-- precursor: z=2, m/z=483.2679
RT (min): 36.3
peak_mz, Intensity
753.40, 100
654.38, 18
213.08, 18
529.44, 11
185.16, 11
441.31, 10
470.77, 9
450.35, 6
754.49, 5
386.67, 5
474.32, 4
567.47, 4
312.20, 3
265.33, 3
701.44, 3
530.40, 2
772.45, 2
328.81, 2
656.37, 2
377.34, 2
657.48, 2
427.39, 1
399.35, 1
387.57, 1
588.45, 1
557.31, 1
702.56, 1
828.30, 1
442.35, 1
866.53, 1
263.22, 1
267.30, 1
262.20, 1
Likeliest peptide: VIVSSFADK
Posterior probability: 0.99
Chemical formula: C44H72N10O14; Theoretical neutral mass: 964.5229 Da; Precursor mass error: -1.8 ppm; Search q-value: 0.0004; Precursor neutral mass: 964.521 Da; Residues whose order the peaks leave open: V1-I2, S5-A7, D8-K9
Ion assignments: {"a2": 185.16, "b2": 213.08, "y2": 262.20, "b3": 312.20, "y7^2": 377.34, "parent-18^2": 474.32, "y5": 567.47, "y6": 654.38, "y7": 753.40, "y7+i": 754.49}

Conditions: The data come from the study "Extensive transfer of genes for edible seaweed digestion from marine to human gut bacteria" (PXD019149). Species of origin: Bacteroides thetaiotaomicron. Conditions of this sample: strain: 3731. The protease here was trypsin. Peptides were fragmented with CID and the spectra were recorded on LTQ Orbitrap Classic. Fragment tolerance: 0.5 m/z.